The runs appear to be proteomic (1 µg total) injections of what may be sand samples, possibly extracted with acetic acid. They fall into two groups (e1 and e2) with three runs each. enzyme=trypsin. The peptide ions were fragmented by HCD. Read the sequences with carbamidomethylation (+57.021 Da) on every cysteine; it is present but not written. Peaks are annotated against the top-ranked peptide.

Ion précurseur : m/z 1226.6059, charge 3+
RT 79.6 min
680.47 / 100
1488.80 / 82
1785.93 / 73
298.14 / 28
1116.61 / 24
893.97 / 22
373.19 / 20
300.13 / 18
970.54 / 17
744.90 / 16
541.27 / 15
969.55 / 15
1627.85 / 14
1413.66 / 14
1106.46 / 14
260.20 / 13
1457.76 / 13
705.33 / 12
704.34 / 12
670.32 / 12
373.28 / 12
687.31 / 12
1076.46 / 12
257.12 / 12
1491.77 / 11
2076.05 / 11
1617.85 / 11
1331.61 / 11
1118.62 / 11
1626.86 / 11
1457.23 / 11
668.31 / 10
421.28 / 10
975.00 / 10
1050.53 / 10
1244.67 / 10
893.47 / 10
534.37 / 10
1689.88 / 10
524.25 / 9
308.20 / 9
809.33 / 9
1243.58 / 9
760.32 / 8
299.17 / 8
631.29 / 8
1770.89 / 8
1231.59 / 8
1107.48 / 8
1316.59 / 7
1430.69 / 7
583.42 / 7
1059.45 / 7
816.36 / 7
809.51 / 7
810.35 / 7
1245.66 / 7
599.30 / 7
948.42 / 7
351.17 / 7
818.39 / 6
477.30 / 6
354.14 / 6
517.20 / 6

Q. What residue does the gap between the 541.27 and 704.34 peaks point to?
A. The observed gap, 163.07, agrees with the residue mass of tyrosine (Y), 163.06.

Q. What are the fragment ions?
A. y6 (680.47); y12 (1488.80); y15 (1785.93); internal-PAE (298.14); y9 (1116.61); internal-PFQ (373.19); internal-GNQ (300.13); y12^2 (744.90); b5 (541.27); y8 (969.55); b13-NH3 (1413.66); y2 (260.20); b6 (704.34); internal-PAEPFQ (670.32); y3 (373.28); b6-NH3 (687.31); b9 (1076.46); internal-QQ (257.12); y13 (1617.85); internal-PPLI (421.28); y16^2 (975.00); y10 (1244.67); y15^2 (893.47); internal-PPLIL (534.37); b5-NH3 (524.25); internal-PPL (308.20); internal-PFQFCE (809.33); b3 (299.17); b13 (1430.69); y5 (583.42)

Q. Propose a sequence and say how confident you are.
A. GLQQNYQDEIAAVGNQYPAEPFQFCEPPLILK
Reliability: 0.99

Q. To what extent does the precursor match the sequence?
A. Error in ppm: +2.4 (calculated m/z 1226.6030).

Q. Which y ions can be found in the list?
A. y2, y3, y5, y6, y8, y9, y10, y12, y13, y15 and y16.

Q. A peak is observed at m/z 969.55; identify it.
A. That peak, m/z 969.55, is y8: the last 8 residues (CEPPLILK), charge 1+.

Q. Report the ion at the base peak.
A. The annotation at m/z 680.47 is y6, which stands for the last 6 residues (PPLILK), charge 1+.